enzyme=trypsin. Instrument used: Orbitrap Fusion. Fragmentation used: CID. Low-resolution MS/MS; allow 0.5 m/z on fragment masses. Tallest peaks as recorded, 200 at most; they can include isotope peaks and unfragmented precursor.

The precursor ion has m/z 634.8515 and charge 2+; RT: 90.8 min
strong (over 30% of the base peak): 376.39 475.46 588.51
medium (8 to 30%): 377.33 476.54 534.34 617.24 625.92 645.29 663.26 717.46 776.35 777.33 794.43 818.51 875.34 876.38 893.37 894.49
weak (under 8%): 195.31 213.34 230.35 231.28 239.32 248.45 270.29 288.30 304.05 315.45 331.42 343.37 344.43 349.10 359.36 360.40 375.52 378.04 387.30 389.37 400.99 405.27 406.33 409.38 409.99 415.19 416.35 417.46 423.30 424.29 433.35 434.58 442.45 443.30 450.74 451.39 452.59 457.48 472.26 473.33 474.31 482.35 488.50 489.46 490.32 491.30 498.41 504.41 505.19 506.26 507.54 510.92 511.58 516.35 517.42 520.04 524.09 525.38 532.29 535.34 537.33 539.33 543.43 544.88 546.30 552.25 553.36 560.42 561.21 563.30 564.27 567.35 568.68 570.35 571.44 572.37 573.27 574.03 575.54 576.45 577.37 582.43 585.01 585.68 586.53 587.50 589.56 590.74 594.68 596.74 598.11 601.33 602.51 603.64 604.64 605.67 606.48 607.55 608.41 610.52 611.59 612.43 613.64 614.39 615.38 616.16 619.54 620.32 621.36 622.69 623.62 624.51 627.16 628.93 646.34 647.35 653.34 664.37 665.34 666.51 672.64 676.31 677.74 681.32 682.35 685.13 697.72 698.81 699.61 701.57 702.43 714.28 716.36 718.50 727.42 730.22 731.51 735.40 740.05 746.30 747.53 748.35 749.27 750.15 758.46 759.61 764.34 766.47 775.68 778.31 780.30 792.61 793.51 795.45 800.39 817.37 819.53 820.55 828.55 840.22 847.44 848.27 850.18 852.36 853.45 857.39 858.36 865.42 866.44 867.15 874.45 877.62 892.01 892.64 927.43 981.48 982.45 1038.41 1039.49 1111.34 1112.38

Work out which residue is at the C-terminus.
Lysine (K)

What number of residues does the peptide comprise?
It has 9 residues.

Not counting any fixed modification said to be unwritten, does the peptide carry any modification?
Modified: yes (a TMT 6/10/11-plex tag on K9).

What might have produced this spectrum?
1. ETGYTELVK[+229.1629] | 0.99

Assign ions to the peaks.
376.39 y_1+
377.33 y_1+ isotope
423.30 a_4+
433.35 b_4-H2O+
451.39 b_4+
452.59 b_4+ isotope
475.46 y_2+
476.54 y_2+ isotope
520.04 y_7++
534.34 b_5-H2O+
535.34 b_5-H2O+ isotope
552.25 b_5+
553.36 b_5+ isotope
588.51 y_3+
589.56 y_3+ isotope
625.92 parent-H2O++
663.26 b_6-H2O+
664.37 b_6-H2O+ isotope
681.32 b_6+
682.35 b_6+ isotope
717.46 y_4+
718.50 y_4+ isotope
776.35 b_7-H2O+
777.33 b_7-H2O+ isotope
794.43 b_7+
795.45 b_7+ isotope
818.51 y_5+
819.53 y_5+ isotope
875.34 b_8-H2O+
876.38 b_8-H2O+ isotope
893.37 b_8+
894.49 b_8+ isotope

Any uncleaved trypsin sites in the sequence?
Zero.

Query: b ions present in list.
b4, b5, b6, b7 and b8.

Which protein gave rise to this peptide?
Aspartyl/asparaginyl beta-hydroxylase (Asph, Q8BSY0), residues 563 to 571.